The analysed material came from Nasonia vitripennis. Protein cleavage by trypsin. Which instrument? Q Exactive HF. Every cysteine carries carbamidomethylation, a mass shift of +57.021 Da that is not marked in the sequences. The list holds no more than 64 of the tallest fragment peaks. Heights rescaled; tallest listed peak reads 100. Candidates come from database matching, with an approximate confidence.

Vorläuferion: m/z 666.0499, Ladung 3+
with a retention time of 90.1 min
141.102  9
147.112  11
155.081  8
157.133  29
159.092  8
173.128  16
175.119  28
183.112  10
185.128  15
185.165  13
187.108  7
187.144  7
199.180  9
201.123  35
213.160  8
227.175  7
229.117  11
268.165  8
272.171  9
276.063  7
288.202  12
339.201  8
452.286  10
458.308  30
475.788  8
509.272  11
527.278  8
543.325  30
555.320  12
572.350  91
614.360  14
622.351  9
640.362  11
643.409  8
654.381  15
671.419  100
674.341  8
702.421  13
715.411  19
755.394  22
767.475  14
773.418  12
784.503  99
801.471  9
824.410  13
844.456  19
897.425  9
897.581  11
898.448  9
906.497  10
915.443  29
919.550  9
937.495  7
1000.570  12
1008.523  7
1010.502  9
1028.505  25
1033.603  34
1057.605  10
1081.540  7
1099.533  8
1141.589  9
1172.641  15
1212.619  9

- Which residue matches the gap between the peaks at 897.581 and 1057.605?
  The distance between the peaks is 160.024, which fits the residue mass of cysteine (C) with carbamidomethylation, 160.031.

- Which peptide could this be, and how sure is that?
  ALPGLGTTIDCILVNGILR (secure, 99%)

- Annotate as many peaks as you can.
  - 155.081: int. PG
- 157.133: a2
- 175.119: y1
- 185.128: b2
- 185.165: int. LV-CO
- 199.180: int. IL-CO
- 201.123: int. ID-CO
- 213.160: int. LV
- 227.175: int. IL
- 229.117: int. ID
- 268.165: int. LPG
- 276.063: int. DC
- 288.202: y2
- 339.201: b4
- 452.286: b5
- 458.308: y4
- 527.278: int. PGLGTT
- 555.320: y5-NH3
- 572.350: y5
- 654.381: y6-NH3
- 671.419: y6
- 767.475: y7-NH3
- 784.503: y7
- 897.581: y8
- 906.497: y17 2+
- 1057.605: y9
- 1081.540: b11-H2O
- 1099.533: b11
- 1172.641: y10
- 1212.619: b12